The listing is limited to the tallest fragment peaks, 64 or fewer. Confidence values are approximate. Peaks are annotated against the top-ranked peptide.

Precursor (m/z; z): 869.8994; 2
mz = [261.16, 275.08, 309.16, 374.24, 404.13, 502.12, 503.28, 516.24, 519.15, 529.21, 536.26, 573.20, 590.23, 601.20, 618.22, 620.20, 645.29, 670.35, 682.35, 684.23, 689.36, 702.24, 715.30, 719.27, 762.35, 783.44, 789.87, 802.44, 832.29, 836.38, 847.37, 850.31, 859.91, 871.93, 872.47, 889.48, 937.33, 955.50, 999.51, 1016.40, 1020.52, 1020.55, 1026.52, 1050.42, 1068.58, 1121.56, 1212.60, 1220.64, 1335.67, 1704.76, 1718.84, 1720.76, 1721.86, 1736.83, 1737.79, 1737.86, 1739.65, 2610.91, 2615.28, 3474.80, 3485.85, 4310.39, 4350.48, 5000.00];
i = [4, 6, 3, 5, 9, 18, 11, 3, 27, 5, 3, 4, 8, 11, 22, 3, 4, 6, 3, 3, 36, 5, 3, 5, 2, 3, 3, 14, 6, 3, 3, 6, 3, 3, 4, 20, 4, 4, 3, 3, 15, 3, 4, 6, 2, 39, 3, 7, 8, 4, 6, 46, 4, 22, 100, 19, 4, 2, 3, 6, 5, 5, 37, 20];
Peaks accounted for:
- y2, 261.16
- y3, 374.24
- y4, 503.28
- y5, 689.36
- y6, 802.44
- y7, 889.48
- y8, 1020.52
- y9, 1121.56
- y10, 1220.64
- y11, 1335.67
- y13^2, 789.87
- b2, 275.08
- b3, 404.13
- b4, 519.15
- b5, 618.22
- b6, 719.27
- b7, 850.31
- b8, 937.33
- b9, 1050.42
- b4-NH3, 502.12
- b5-NH3, 601.20
- b6-NH3, 702.24
- b7-H2O, 832.29
- a5, 590.23
- SIWE internal, 516.24
Candidate peptides: {"C(+57.02)NEDVTMSIWEINK": "secure, 99%"}
PTMs: carbamidomethylation on C1; Mass error: +8.1 ppm; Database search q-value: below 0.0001; Observed mass: 1737.784 Da; Stretches of unproven order: N13-K14

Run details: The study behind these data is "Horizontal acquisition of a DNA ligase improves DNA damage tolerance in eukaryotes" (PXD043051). The sample analysed here came from Adineta vaga. Proteolysis was carried out with trypsin. Instrument of acquisition: timsTOF Pro.